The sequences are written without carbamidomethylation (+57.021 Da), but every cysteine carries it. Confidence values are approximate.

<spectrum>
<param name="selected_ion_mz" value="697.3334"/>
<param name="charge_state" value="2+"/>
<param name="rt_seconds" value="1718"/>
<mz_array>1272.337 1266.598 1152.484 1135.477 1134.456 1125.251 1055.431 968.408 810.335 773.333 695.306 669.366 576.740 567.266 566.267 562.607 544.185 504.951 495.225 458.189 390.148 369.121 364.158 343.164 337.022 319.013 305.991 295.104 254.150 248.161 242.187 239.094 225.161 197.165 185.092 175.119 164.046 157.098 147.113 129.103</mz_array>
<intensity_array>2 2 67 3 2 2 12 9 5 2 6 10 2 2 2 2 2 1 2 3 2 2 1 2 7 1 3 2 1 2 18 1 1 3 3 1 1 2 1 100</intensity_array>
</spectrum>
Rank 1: LKPSGTDEASCTK, near certain
Molecular formula: C56H96N16O23S | Mass error: -2.3 ppm | Intensity explained: 82% | Backbone bonds with an ion: 9 of 12 | Organism: Homo sapiens
Annotated peaks:
mz,ion
147.113,y1
248.161,y2
495.225,y4
566.267,y5
695.306,y6
810.335,y7
968.408,y9
1055.431,y10
1152.484,y11
576.740,y11++
242.187,b2
129.103,y1-H2O
1135.477,y11-NH3
225.161,b2-NH3
157.098,PS-CO internal
185.092,PS internal
343.164,PSGT internal
458.189,PSGTD internal

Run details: The sample was obtained from Homo sapiens. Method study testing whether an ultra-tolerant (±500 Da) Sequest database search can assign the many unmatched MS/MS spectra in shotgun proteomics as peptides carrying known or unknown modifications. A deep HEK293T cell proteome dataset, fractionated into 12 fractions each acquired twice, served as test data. Recorded for this sample: strain: HEK293T; material: cells; method: Q Exactive, data-dependent MS/MS. The digestion used trypsin. Fragmentation technique: HCD.